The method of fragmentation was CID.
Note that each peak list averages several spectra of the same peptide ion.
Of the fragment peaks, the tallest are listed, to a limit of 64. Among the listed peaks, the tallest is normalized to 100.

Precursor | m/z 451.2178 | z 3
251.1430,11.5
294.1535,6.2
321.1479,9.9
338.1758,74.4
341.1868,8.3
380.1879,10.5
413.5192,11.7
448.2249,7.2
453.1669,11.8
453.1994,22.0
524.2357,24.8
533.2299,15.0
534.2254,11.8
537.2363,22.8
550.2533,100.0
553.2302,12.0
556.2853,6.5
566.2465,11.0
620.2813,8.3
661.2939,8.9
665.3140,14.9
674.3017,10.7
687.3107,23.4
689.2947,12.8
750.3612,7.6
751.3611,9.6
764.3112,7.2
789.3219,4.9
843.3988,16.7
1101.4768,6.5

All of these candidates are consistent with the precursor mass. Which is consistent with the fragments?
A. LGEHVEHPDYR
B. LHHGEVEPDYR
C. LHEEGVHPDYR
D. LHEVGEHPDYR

Candidate C.

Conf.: 99%
Labelled peaks:
338.1758	y2
453.1994	y3
550.2533	y4
687.3107	y5
843.3988	y7
1101.4768	y9
413.5192	y10(3+)
251.1430	b2
380.1879	b3
566.2465	b5
665.3140	b6
321.1479	y2-NH3
533.2299	y4-NH3
294.1535	internal GVH
453.1669	internal HEEG